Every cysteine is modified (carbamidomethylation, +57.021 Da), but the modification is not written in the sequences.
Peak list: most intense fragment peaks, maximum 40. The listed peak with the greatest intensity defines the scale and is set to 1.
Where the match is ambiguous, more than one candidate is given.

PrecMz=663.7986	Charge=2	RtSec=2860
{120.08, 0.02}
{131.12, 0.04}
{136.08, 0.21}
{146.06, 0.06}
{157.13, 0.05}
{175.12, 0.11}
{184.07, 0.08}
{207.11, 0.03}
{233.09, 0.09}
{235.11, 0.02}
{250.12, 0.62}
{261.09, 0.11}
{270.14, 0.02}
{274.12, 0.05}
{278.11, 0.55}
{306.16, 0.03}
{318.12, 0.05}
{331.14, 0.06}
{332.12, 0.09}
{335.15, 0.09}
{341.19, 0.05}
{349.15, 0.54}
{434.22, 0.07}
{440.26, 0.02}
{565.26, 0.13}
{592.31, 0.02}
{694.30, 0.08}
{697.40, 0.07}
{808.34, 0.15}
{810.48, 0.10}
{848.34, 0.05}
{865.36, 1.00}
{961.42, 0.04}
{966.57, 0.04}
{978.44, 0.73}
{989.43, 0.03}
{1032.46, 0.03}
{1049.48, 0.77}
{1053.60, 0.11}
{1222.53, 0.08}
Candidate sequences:
1. NYALGNEMVCR, high
Modified residues: only the fixed ones; Calculated monoisotopic mass: 1325.5856 Da; Share of listed intensity explained: 85%; Backbone bonds with an ion: 9 of 10; Protein match: RPE-retinal G protein-coupled receptor (RGR, P47804); Residues: 264-274; Species: Homo sapiens; Neutral mass: 1325.583 Da; Order taken from the database: N1-Y2
Identified fragments:
136.08 → Y immonium
175.12 → y_1
207.11 → YA-CO internal
235.11 → YA internal
250.12 → a_2
261.09 → b_2-NH3
278.11 → b_2
318.12 → y_2-NH3
331.14 → b_3-H2O
332.12 → b_3-NH3
335.15 → y_2
349.15 → b_3
434.22 → y_3
565.26 → y_4
694.30 → y_5
808.34 → y_6
848.34 → y_7-NH3
865.36 → y_7
961.42 → y_8-NH3
978.44 → y_8
1032.46 → y_9-NH3
1049.48 → y_9

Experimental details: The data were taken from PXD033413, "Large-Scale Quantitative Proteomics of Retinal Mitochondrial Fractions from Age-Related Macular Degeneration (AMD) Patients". The material is from Homo sapiens. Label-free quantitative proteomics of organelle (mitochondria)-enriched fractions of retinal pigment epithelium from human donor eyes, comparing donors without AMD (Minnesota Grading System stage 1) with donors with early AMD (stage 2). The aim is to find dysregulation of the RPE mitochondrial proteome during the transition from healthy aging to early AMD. Sample details: material: retinal pigment epithelium, organelle-enriched fraction; clinical group: early AMD (Minnesota Grading System stage 2). Proteolysis: trypsin. Measurements were performed with Orbitrap Fusion Lumos as the instrument.